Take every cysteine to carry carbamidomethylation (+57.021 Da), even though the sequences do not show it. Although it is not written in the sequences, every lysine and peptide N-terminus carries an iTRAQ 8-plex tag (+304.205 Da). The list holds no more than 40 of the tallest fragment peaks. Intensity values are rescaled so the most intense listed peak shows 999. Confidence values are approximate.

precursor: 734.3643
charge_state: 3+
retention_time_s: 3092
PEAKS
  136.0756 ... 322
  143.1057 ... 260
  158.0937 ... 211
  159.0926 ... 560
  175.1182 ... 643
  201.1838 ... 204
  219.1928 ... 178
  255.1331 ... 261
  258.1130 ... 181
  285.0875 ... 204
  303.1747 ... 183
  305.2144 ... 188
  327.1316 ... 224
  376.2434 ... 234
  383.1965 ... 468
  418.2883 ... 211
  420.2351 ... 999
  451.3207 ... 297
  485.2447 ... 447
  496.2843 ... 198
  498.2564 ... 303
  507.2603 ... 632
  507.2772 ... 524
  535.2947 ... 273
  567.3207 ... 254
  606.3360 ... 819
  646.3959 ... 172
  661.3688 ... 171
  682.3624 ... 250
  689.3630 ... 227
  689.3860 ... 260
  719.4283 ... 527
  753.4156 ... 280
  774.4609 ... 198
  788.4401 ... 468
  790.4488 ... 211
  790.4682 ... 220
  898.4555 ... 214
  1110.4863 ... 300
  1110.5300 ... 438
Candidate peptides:
1. SDVLAWDPDNLADYFR - 0.99
Mods: only the fixed ones | Molecular formula: C93[13C]7H145N24[15N]O31 | Monoisotopic mass: 2200.0744 Da | Error: -1.5 ppm | Matched intensity: 40% | Bond coverage: 8 of 15 | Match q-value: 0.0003 | Source protein: Lymphocyte cytosolic protein 2 (LCP2, A0ABI7YGH0) | Residues: 10-25 | Observed mass: 2200.071 Da
Assigned peaks: 606.3360 = b3, 175.1182 = y1, 159.0926 = immonium W, 719.4283 = b4, 507.2772 = b2, 485.2447 = y3, 1110.5300 = y9, 136.0756 = immonium Y, 327.1316 = int. PDN, 790.4682 = b5, 898.4555 = y7, 158.0937 = y1-NH3, 305.2144 = cleaved tag

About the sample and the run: Organism(s): Felis catus. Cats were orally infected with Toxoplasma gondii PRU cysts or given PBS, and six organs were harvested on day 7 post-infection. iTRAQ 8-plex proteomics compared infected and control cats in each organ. Sample details: time: 7 days post-infection. The sample was digested using trypsin. The instrument used was TripleTOF 5600.